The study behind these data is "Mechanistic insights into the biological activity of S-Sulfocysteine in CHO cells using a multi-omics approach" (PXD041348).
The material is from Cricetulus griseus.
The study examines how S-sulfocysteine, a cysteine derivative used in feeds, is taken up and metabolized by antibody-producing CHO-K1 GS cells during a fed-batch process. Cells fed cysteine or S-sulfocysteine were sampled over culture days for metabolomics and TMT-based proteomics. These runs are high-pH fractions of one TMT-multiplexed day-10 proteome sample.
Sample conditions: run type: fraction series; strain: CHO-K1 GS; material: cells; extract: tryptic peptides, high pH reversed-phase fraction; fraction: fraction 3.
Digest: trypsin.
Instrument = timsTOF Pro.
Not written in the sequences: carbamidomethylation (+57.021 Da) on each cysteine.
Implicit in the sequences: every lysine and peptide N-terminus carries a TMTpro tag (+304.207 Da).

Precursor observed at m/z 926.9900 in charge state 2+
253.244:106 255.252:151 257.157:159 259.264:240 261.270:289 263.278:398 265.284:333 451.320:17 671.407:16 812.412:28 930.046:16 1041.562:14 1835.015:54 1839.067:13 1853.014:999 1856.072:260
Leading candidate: YETNPCIGYK - 90%
Modified residues: only the fixed ones
Elemental formula: C71[13C]14H131N15[15N]4O24S
Calculated monoisotopic mass: 1851.9686 Da
Precursor error: -1.7 ppm
Share of listed intensity explained: 2%
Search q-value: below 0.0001
Observed mass: 1851.965 Da
Residues the ladder does not order: Y1-N4, P5-I7, G8-Y9
Assigned peaks: y1 451.320; y3 671.407; b4 812.412; y6 1041.562